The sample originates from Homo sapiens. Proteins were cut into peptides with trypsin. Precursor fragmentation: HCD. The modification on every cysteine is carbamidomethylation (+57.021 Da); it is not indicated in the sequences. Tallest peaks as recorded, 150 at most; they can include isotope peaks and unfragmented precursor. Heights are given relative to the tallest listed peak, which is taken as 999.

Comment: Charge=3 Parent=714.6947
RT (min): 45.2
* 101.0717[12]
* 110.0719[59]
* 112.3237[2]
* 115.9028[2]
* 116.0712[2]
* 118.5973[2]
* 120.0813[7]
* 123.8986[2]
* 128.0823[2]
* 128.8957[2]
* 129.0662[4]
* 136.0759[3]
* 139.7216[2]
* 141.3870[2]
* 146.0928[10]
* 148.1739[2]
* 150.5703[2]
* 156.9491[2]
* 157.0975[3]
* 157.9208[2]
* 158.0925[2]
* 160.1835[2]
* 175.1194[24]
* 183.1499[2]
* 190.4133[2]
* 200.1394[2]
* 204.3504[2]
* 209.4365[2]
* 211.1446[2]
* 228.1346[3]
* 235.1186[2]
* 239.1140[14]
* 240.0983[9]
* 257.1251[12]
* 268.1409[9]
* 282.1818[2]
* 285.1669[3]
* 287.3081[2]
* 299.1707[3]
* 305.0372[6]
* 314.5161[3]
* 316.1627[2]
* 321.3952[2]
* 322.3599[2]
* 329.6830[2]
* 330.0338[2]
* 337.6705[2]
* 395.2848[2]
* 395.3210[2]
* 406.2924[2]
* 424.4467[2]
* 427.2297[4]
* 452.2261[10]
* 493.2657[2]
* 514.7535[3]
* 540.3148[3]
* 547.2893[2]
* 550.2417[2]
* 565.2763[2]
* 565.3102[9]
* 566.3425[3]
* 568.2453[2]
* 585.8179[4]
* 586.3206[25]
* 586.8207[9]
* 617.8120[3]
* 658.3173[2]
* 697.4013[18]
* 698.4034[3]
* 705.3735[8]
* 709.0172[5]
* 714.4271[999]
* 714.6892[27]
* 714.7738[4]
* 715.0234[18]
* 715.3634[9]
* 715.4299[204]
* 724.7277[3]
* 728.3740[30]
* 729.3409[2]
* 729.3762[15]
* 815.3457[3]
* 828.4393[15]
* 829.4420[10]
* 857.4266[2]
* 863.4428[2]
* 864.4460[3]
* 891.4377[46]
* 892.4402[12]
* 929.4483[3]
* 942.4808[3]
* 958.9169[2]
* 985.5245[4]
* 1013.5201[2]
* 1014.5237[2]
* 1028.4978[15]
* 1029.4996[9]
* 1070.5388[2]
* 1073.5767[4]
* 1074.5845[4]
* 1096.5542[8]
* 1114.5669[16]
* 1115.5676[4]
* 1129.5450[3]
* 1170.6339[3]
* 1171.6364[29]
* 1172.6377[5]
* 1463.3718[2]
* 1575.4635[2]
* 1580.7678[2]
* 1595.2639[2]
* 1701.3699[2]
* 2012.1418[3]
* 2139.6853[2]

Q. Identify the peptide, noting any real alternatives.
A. QRPIAFDNATHYYLYNR 99%

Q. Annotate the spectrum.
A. imm(H) 110.07; y6 891.44; y5 728.37; parent 3+ 714.69; y1 175.12; parent 3+ isotope 715.02; b10 1114.57; y5 isotope 729.38; y7 1028.50; b7 828.44; internal TH 239.11; y6 isotope 892.44; a1 101.07; b7 isotope 829.44; y3 452.23; b2-NH3 268.14; y7 isotope 1029.50; parent 3+ 2nd isotope 715.36; y4 565.31; b10-H2O 1096.55; imm(F) 120.08; parent-NH3 3+ 709.02; b10 isotope 1115.57; a9 985.52; imm(Y) 136.08; b8 942.48; y7 2+ 514.75; y15 2+ 929.45; b5 566.34; b2 285.17; y8 1129.55; b9 1013.52; internal PIA 282.18; y8 2+ 565.28; internal PIAFDN 658.32; internal PI 211.14; y1-NH3 158.09; b9 isotope 1014.52; internal PI-CO 183.15
Probable second peptide in the scan: QQPPISLICSQR (2+), giving b2 257.13; y4 550.24; y7 863.44; y9 1073.58; y10 1170.63